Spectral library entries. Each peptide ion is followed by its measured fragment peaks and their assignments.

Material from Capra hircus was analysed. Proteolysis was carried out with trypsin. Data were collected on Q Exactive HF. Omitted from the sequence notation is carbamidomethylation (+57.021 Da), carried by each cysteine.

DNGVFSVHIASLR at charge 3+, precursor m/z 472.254
moz: 101.071; int: 6
moz: 102.055; int: 7
moz: 110.071; int: 28; ann: H immonium
moz: 120.081; int: 100; ann: F immonium
moz: 129.102; int: 34
moz: 136.076; int: 34
moz: 143.118; int: 6
moz: 147.113; int: 18
moz: 173.128; int: 8
moz: 175.119; int: 18; ann: y1
moz: 185.056; int: 12
moz: 195.040; int: 6
moz: 197.128; int: 10
moz: 199.180; int: 15
moz: 207.113; int: 6; ann: internal FS-CO
moz: 212.066; int: 6; ann: b2-H2O
moz: 213.050; int: 7; ann: b2-NH3
moz: 226.118; int: 8
moz: 230.077; int: 18; ann: b2
moz: 235.107; int: 8; ann: internal FS
moz: 249.159; int: 5
moz: 251.149; int: 5; ann: internal HI
moz: 260.196; int: 4
moz: 281.124; int: 2
moz: 287.098; int: 10; ann: b3
moz: 305.124; int: 4
moz: 316.165; int: 3; ann: internal VFS-H2O
moz: 323.135; int: 19
moz: 334.176; int: 1; ann: internal VFS
moz: 340.162; int: 1
moz: 341.145; int: 14
moz: 348.711; int: 32; ann: y6(2+)
moz: 373.186; int: 3
moz: 375.235; int: 5; ann: y3
moz: 391.236; int: 2
moz: 398.245; int: 7; ann: y7(2+)
moz: 404.189; int: 4
moz: 407.229; int: 3
moz: 416.238; int: 7
moz: 441.761; int: 12; ann: y8(2+)
moz: 446.272; int: 23; ann: y4
moz: 474.266; int: 1
moz: 489.278; int: 2
moz: 506.290; int: 3; ann: y9-H2O(2+)
moz: 515.295; int: 27; ann: y9(2+)
moz: 551.257; int: 3
moz: 559.356; int: 23; ann: y5
moz: 584.322; int: 3
moz: 587.351; int: 3
moz: 593.339; int: 4; ann: y11(2+)
moz: 617.333; int: 1
moz: 633.337; int: 1
moz: 696.414; int: 24; ann: y6
moz: 700.359; int: 2
moz: 716.418; int: 3
moz: 734.417; int: 4
moz: 795.481; int: 5; ann: y7
moz: 831.468; int: 3
moz: 882.516; int: 7; ann: y8
moz: 1029.579; int: 4; ann: y9
Confidence: very strong

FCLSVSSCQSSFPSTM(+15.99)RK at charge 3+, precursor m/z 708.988
moz: 147.113; int: 37; ann: y1
moz: 159.113; int: 22
moz: 165.102; int: 100
moz: 173.128; int: 20
moz: 175.119; int: 27
moz: 183.113; int: 16
moz: 185.092; int: 19
moz: 187.107; int: 21
moz: 191.118; int: 16
moz: 200.139; int: 12
moz: 201.123; int: 24
moz: 215.139; int: 13
moz: 228.134; int: 12
moz: 233.129; int: 12
moz: 244.165; int: 16
moz: 246.127; int: 22
moz: 249.160; int: 7
moz: 274.121; int: 7
moz: 280.112; int: 29; ann: a2
moz: 289.097; int: 20
moz: 291.080; int: 21
moz: 299.139; int: 7
moz: 303.214; int: 7; ann: y2
moz: 308.106; int: 87; ann: b2
moz: 314.134; int: 6
moz: 330.181; int: 21
moz: 343.144; int: 11
moz: 357.176; int: 5
moz: 368.194; int: 7; ann: y6(2+)
moz: 385.257; int: 12
moz: 421.191; int: 8; ann: b3
moz: 463.158; int: 7; ann: internal SSCQ
moz: 490.212; int: 6; ann: b4-H2O
moz: 543.289; int: 7
moz: 556.310; int: 6
moz: 607.287; int: 16; ann: b5
moz: 624.330; int: 6
moz: 665.345; int: 12
moz: 671.383; int: 36; ann: y6-CH4SO
moz: 677.323; int: 7
moz: 684.820; int: 6
moz: 716.821; int: 7
moz: 727.838; int: 18; ann: y13-CH4SO(2+)
moz: 728.339; int: 19; ann: y13-CH4SO(2+) 13C
moz: 735.380; int: 73; ann: y6
moz: 759.833; int: 28; ann: y13(2+)
moz: 760.337; int: 36; ann: y13(2+) 13C
moz: 782.852; int: 6
moz: 809.368; int: 7; ann: y14(2+)
moz: 809.873; int: 17
moz: 821.395; int: 8
moz: 844.375; int: 6; ann: y15-NH3(2+)
moz: 852.888; int: 44; ann: y15(2+)
moz: 877.928; int: 23
moz: 905.479; int: 15; ann: y8-CH4SO
moz: 909.429; int: 28; ann: y16(2+)
moz: 909.930; int: 49; ann: y16(2+) 13C
moz: 969.485; int: 14; ann: y8
moz: 983.476; int: 6
moz: 992.513; int: 15; ann: y9-CH4SO
moz: 1056.512; int: 8; ann: y9
moz: 1232.641; int: 5
moz: 1454.661; int: 6; ann: y13-CH4SO
moz: 2060.422; int: 5
Confidence: very strong